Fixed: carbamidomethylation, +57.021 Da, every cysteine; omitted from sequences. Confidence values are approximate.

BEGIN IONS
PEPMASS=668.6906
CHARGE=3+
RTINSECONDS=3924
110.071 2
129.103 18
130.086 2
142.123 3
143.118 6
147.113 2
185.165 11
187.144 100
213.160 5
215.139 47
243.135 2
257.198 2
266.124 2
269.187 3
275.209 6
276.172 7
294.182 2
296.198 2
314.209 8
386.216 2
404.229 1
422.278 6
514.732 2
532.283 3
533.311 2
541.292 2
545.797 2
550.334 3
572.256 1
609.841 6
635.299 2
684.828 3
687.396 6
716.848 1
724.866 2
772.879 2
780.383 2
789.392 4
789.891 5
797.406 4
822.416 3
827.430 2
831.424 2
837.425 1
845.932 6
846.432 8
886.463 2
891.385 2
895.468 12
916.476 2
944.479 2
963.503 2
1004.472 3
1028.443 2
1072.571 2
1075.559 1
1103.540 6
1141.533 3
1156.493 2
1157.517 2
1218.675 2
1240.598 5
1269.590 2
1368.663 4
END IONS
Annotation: 110.071 -> imm. H, 129.103 -> y1-H2O, 130.086 -> y1-NH3, 147.113 -> y1, 185.165 -> int(LV-CO), 187.144 -> a2, 213.160 -> int(LV), 215.139 -> b2, 243.135 -> int(IE), 257.198 -> y2-H2O, 266.124 -> int(HQ), 275.209 -> y2, 276.172 -> int(FK), 296.198 -> b3-H2O, 314.209 -> b3, 404.229 -> int(QFK), 422.278 -> y3, 533.311 -> y4-NH3, 541.292 -> int(HQFK), 550.334 -> y4, 609.841 -> y9++, 687.396 -> y5, 724.866 -> y11++, 780.383 -> y12-H2O++, 789.392 -> y12++, 789.891 -> y12++ 13C, 837.425 -> y13-NH3++, 845.932 -> y13++, 846.432 -> y13++ 13C, 886.463 -> y14-H2O++, 895.468 -> y14++, 963.503 -> y7, 1218.675 -> y9
First choice: TLVIEDDVRFEHQFKK
Match probability: 0.99
Could also be: -
Chemical formula: C91H142N24O27
Theoretical neutral mass: 2003.0476 Da
Intensity explained: 78%
Protein: Procollagen galactosyltransferase 2 (COLGALT2, Q8IYK4)
Residues: 432-447
Neutral mass: 2003.050 Da
Order not fixed by the main ion series: T1-L2, V8-R9, F10-E11

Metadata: Biological source: Homo sapiens. The sample was digested using trypsin. Acquired with HCD fragmentation.